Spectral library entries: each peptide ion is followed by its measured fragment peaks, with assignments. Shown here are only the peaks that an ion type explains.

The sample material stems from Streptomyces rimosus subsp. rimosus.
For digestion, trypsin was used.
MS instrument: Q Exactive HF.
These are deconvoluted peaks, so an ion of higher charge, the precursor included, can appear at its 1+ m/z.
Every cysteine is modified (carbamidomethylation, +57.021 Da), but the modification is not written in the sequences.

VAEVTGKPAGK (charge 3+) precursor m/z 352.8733
<peaks>
> 74.061  128 <y1++>
> 84.045  42 <imm(E-H2O)>
> 84.082  457 <imm(K-NH3)>
> 101.108  32 <imm(K)>
> 102.056  206 <imm(E)>
> 129.103  581 <y1-H2O>
> 130.087  78 <y1-NH3>
> 143.118  439 <a2>
> 147.113  124 <y1>
> 171.113  206 <b2>
> 186.124  191 <y2-H2O>
> 204.135  134 <y2>
> 226.118  38 <PAG internal>
> 275.171  63 <y3>
> 287.172  110 <TGK internal>
> 300.156  83 <b3>
> 370.228  35 <y8-H2O++>
> 372.225  979 <y4>
> 557.342  376 <y6>
> 658.389  999 <y7>
> 757.457  383 <y8>
> 868.489  233 <y9-H2O>
> 957.535  94 <y10>
</peaks>
Match confidence: 99%